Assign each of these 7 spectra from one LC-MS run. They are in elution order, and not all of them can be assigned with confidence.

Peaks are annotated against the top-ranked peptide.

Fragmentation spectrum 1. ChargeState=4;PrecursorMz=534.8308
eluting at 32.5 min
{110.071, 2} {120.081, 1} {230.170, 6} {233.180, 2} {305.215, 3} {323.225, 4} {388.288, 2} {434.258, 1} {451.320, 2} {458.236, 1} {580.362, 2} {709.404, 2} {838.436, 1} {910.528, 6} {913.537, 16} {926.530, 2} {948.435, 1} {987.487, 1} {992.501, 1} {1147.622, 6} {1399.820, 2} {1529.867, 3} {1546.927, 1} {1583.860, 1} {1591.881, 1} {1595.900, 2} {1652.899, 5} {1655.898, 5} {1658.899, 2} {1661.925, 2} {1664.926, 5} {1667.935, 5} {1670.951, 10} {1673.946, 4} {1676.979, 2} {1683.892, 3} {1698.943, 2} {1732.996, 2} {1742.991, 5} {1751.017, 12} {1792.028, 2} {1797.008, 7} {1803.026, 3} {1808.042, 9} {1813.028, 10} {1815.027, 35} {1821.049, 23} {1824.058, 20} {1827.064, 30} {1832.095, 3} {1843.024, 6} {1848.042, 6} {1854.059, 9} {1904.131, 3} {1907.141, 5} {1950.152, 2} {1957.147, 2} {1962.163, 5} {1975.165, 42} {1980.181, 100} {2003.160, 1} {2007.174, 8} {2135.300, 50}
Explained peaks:
cleaved tag	305.215
b1+	434.258
y1+	451.320
y2+	580.362
y3+	709.404
Peptide: (tmtpro)-Q(deam)K(tmtpro)K(tmtpro)EEEK(tmtpro)
Confidence: 85%
Alternatives: another sequence or form, 15%
Precursor neutral mass: 2135.294 Da

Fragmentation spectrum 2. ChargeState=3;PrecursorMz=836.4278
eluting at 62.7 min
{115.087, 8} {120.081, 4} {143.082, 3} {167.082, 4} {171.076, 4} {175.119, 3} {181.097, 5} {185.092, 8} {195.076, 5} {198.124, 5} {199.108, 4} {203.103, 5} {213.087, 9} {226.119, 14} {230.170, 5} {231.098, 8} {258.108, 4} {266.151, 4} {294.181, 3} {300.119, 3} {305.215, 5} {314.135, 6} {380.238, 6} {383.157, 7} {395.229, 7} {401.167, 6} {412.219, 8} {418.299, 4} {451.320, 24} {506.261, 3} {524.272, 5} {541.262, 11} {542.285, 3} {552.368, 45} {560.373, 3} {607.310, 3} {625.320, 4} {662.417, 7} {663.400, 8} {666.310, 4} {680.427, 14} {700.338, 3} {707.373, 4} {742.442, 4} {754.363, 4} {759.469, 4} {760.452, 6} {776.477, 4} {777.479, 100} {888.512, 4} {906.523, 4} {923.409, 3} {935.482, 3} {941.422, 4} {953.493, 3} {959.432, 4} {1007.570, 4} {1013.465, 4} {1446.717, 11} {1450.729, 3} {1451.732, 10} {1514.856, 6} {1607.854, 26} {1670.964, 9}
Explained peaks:
PS-H2O internal	167.082
TP-H2O internal	181.097
PS internal	185.092
PQ-CO internal	198.124
TP internal	199.108
a2+	203.103
b2-H2O+	213.087
PQ internal	226.119
b2+	231.098
QE internal	258.108
b3-H2O+	300.119
cleaved tag	305.215
y4-H2O++	380.238
b4-H2O+	401.167
PSVQ internal	412.219
y1+	451.320
PSVQE internal	541.262
PTLTE internal	542.285
y2+	552.368
y3-H2O+	662.417
y3-NH3+	663.400
y3+	680.427
y4-H2O+	759.469
y4-NH3+	760.452
y4+	777.479
y5-H2O+	888.512
y5+	906.523
b9-H2O+	941.422
b9+	959.432
y6+	1007.570
Peptide: ETSTPSVQEPTLTETEPQTK(tmtpro)
Confidence: 90%
Precursor neutral mass: 2506.262 Da

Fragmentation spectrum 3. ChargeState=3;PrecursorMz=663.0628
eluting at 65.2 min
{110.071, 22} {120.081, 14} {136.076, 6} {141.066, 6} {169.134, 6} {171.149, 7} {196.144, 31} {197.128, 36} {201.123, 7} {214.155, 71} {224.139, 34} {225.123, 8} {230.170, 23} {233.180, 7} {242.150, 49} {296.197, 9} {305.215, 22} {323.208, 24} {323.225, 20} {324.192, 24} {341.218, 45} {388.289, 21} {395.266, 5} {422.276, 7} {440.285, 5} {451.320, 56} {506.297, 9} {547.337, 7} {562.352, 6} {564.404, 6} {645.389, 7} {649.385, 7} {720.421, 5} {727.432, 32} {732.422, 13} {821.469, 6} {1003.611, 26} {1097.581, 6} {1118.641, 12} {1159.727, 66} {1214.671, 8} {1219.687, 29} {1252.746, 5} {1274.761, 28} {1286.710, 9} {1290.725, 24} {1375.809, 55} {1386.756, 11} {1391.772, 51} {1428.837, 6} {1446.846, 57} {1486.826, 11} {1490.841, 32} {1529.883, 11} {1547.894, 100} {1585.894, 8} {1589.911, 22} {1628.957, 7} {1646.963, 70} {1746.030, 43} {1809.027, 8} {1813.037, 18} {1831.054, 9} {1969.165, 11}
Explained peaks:
immonium F	120.081
VT internal	201.123
a2+	214.155
b2-H2O+	224.139
b2-NH3+	225.123
b2+	242.150
cleaved tag	305.215
b3-H2O+	323.208
b3-NH3+	324.192
b3+	341.218
b4-H2O+	422.276
b4+	440.285
y1+	451.320
y2-H2O+	562.352
TDK(tmtpro) internal	649.385
ATDK(tmtpro) internal	720.421
y3+	727.432
y4+	1159.727
y5+	1274.761
y6+	1375.809
y7-H2O+	1428.837
y7+	1446.846
y8-H2O+	1529.883
y8+	1547.894
y9-H2O+	1628.957
y9+	1646.963
y10+	1746.030
Peptide: QLVVTATDK(tmtpro)FEK(tmtpro)
Confidence: 99%
Precursor neutral mass: 1986.167 Da

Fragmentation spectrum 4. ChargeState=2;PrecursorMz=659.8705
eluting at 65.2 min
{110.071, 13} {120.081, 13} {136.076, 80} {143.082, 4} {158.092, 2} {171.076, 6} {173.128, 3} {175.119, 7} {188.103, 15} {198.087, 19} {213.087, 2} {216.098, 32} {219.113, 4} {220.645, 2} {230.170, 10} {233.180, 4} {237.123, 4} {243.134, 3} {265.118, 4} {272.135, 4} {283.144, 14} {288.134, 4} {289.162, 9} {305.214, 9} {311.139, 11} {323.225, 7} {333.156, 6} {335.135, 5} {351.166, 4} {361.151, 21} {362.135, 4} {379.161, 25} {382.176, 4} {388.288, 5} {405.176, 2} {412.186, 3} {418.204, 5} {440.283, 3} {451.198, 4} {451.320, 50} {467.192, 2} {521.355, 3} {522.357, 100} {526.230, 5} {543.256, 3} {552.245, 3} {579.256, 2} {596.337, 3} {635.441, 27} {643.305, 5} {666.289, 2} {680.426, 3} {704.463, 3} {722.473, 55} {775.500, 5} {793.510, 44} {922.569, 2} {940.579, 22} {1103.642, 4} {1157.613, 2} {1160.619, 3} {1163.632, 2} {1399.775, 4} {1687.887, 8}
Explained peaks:
immonium F	120.081
immonium Y	136.076
a2+	188.103
b2-H2O+	198.087
b2+	216.098
FA internal	219.113
TY-CO internal	237.123
TY internal	265.118
YF-CO internal	283.144
cleaved tag	305.214
YF internal	311.139
a3+	351.166
b3-H2O+	361.151
b3-NH3+	362.135
b3+	379.161
YFA internal	382.176
TYF internal	412.186
y1+	451.320
y2+	522.357
b4+	526.230
b5-H2O+	579.256
y3+	635.441
b6-H2O+	666.289
y4-H2O+	704.463
y4+	722.473
y5-H2O+	775.500
y5+	793.510
y6-H2O+	922.569
y6+	940.579
y7+	1103.642
Peptide: NTYFASIAK(tmtpro)
Confidence: 99%
Precursor neutral mass: 1317.726 Da

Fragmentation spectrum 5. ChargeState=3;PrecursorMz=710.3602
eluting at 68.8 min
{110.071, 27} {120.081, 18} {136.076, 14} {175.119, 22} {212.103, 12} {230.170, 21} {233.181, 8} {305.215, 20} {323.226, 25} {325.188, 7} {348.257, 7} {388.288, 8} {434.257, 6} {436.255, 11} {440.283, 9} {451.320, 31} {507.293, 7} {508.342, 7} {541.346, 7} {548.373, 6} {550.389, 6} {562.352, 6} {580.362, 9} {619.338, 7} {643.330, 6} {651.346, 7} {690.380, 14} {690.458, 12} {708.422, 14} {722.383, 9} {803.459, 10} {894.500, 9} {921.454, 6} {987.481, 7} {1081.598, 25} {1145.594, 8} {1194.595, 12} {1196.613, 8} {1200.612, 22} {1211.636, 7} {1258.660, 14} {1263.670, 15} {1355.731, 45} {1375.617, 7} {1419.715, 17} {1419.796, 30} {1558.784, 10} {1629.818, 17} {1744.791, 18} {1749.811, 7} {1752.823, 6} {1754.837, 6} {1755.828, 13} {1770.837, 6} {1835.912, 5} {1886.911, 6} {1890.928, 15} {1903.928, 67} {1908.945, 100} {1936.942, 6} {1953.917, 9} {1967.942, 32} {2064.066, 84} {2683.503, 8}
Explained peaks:
immonium F	120.081
y1+	175.119
cleaved tag	305.215
b1+	436.255
b2+	507.293
b4+	651.346
y3-CH4SO+	690.458
b5+	722.383
y6-CH4SO+	1081.598
y6+	1145.594
b10+	1375.617
y11-CH4SO+	1558.784
y12-CH4SO+	1629.818
b12-H2O+	1936.942
Peptide: (tmtpro)-MAGSAFDFEN(deam)M(ox)K(tmtpro)R
Confidence: 75%
Alternatives: another sequence or form, 25%
Precursor neutral mass: 2128.059 Da

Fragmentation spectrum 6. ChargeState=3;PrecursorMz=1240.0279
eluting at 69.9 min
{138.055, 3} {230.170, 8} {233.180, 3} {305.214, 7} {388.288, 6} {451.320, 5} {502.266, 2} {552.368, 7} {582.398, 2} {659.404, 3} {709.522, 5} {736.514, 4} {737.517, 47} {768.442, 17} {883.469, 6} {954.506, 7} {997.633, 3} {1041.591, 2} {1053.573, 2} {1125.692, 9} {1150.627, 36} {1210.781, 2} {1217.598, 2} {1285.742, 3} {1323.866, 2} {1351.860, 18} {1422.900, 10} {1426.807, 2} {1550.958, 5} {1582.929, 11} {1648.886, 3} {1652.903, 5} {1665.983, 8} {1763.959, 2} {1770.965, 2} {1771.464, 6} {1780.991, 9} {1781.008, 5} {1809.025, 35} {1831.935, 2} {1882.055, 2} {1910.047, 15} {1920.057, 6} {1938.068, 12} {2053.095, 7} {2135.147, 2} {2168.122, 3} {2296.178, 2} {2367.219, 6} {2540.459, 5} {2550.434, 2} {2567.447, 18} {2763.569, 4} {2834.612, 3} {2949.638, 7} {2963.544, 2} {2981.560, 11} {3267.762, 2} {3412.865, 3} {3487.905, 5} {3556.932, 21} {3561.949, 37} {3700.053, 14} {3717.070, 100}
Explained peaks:
cleaved tag	305.214
y1+	451.320
PYQL internal	502.266
y2+	552.368
PEK(tmtpro) internal	659.404
a1+	709.522
b1+	737.517
y4+	768.442
y5+	883.469
y6+	954.506
b3+	997.633
y7+	1053.573
b4+	1125.692
y8+	1150.627
a6+	1323.866
b6+	1351.860
b7+	1422.900
b8+	1550.958
y9+	1582.929
b9+	1665.983
b10+	1781.008
y11+	1809.025
a11+	1882.055
b11+	1910.047
y12-H2O+	1920.057
y12+	1938.068
y13+	2053.095
y14+	2168.122
y15+	2296.178
y16+	2367.219
b14-H2O+	2550.434
y21-H2O+	2963.544
y21+	2981.560
b21+	3267.762
Peptide: (tmtpro)-K(tmtpro)PYQLIAQDN(deam)EPEK(tmtpro)PVADSETK(tmtpro)
Confidence: 99%
Precursor neutral mass: 3717.062 Da

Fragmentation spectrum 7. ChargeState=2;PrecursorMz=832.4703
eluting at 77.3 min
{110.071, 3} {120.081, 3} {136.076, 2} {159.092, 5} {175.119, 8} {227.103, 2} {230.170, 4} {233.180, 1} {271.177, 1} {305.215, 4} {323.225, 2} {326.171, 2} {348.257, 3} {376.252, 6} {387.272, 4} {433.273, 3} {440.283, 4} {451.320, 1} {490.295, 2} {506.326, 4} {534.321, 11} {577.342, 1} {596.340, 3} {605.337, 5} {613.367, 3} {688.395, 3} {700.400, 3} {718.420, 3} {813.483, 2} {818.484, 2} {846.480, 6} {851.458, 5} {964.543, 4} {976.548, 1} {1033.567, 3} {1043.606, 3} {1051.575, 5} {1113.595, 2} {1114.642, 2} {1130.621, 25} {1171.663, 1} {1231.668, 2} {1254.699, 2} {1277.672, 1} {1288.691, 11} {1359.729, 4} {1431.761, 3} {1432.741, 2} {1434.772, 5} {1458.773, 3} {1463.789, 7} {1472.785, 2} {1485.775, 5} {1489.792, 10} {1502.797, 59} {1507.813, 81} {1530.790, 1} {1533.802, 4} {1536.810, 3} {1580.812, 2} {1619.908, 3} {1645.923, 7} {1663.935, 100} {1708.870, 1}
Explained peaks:
immonium Y	136.076
y1+	175.119
y2-NH3+	271.177
cleaved tag	305.215
PEV internal	326.171
a1+	348.257
b1+	376.252
y3+	387.272
b2+	433.273
a3+	506.326
b3+	534.321
y5-NH3+	596.340
y5+	613.367
b5+	688.395
y6+	700.400
y7+	813.483
b6+	851.458
b7+	964.543
y8+	976.548
y9+	1033.567
b8+	1051.575
y10-NH3+	1113.595
y10+	1130.621
y11+	1231.668
b10+	1277.672
y12+	1288.691
precursor+	1663.935
Peptide: (tmtpro)-AGTPGYLSPEVLR
Confidence: 99%
Precursor neutral mass: 1662.926 Da

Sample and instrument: In terms of species, the sample is from Rattus norvegicus. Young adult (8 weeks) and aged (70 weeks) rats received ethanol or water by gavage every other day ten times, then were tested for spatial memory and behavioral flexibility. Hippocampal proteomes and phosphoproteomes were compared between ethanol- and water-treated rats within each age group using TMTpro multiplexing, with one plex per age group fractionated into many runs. Sample details: material: hippocampus; time: young adult (8 weeks old at start); tmt mix: ethanol gavage and water gavage rats; fraction: 3. Enzyme: trypsin. Note that the instrument was Q Exactive HF.